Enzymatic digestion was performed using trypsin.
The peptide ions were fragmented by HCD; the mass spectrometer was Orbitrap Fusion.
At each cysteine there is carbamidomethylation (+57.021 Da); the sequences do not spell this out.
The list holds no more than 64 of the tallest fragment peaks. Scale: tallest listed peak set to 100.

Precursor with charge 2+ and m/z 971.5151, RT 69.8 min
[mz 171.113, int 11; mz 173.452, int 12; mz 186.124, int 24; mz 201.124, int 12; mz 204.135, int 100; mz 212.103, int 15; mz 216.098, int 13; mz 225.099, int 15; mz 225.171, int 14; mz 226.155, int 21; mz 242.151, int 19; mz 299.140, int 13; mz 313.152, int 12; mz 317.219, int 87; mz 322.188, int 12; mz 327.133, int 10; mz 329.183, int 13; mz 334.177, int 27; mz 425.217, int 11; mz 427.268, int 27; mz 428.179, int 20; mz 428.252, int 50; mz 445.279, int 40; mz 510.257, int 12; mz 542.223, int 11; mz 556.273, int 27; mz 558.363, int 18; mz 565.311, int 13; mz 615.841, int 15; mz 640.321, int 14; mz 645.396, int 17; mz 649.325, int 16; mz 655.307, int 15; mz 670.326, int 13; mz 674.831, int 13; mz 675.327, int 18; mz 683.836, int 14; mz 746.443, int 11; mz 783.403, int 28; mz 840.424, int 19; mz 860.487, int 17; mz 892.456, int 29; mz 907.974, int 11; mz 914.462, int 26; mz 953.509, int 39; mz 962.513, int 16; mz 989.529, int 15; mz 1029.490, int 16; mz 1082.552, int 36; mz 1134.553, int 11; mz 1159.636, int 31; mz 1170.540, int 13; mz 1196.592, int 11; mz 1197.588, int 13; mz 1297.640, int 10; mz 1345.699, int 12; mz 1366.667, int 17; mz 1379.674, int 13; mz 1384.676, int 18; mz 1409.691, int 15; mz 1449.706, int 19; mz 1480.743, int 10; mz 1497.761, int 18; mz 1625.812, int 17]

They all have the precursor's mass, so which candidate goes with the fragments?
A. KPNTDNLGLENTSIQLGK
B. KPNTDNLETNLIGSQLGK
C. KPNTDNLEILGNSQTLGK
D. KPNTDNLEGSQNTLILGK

Best fit: A
The b and y ion matches total 21 for A, 10 for B, 8 for C and 8 for D.

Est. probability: 99%
Ion assignments: 171.113 is int(LG) | 186.124 is y2-H2O | 201.124 is int(SI) | 204.135 is y2 | 212.103 is int(PN) | 216.098 is int(NT) | 226.155 is b2 | 242.151 is int(IQ) | 313.152 is int(PNT) | 317.219 is y3 | 322.188 is b3-H2O | 329.183 is int(SIQ) | 427.268 is y4-H2O | 428.179 is int(PNTD) | 428.252 is y4-NH3 | 445.279 is y4 | 542.223 is int(PNTDN) | 556.273 is b5 | 558.363 is y5 | 640.321 is b12-H2O 2+ | 645.396 is y6 | 649.325 is b12 2+ | 655.307 is int(PNTDNL) | 683.836 is b13-H2O 2+ | 746.443 is y7 | 783.403 is b7 | 840.424 is b8 | 860.487 is y8 | 953.509 is b9 | 962.513 is precursor-H2O 2+ | 989.529 is y9 | 1082.552 is b10 | 1159.636 is y11 | 1196.592 is b11 | 1197.588 is b11 isotope | 1297.640 is b12 | 1366.667 is b13-H2O | 1384.676 is b13 | 1480.743 is b14-NH3 | 1497.761 is b14 | 1625.812 is b15